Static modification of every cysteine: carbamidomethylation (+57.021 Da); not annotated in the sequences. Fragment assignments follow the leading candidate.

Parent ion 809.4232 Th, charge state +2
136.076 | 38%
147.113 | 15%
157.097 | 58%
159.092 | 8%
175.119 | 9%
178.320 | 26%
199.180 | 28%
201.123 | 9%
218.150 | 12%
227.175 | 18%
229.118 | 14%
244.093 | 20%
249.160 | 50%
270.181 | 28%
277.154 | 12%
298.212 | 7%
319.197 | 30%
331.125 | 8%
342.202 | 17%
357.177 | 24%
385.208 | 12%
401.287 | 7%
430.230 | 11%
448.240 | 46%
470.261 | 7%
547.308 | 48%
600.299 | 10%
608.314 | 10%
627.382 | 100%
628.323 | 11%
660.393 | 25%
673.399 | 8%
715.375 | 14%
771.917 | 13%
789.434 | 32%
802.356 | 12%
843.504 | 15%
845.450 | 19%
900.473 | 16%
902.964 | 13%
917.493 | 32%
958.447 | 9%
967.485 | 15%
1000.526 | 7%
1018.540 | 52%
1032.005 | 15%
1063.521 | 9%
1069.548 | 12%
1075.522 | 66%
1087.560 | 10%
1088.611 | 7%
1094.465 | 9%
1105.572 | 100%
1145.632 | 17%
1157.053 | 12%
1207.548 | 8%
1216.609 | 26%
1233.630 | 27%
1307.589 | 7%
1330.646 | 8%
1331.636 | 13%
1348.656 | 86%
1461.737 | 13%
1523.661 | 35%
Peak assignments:
147.113 y1+ +K
218.150 y2+ +A
319.197 y3+ +T
448.240 y4+ +E
547.308 y5+ +V
660.393 y6+ +I
789.434 y7+ +E
917.493 y8+ +Q
1018.540 y9+ +T
1105.572 y10+ +S
1233.630 y11+ +Q
1348.656 y12+ +D
1461.737 y13+ +I
157.097 b1+ +(+43.01)-L
270.181 b2+ +I
385.208 b3+ +D
600.299 b5+ +QS
958.447 b8+ +TQE
201.123 y2-NH3+
430.230 y4-H2O+
900.473 y8-NH3+
1000.526 y9-H2O+
1087.560 y10-H2O+
1216.609 y11-NH3+
608.314 y11-H2O++
1330.646 y12-H2O+
1331.636 y12-NH3+
229.118 internal ID
244.093 internal DQ
331.125 internal DQS
342.202 internal EIV
357.177 internal IDQ
470.261 internal QEIV
Possible peptides:
1) (+43.01)-LIDQSTQEIVETAK	75%

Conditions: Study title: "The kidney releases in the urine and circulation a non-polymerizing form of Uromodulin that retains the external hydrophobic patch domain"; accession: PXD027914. Sample conditions: organism: Homo sapiens; method: Orbitrap Fusion Lumos, trypsin digest, EThcD. Enzyme: trypsin. The data were collected using HCD fragmentation.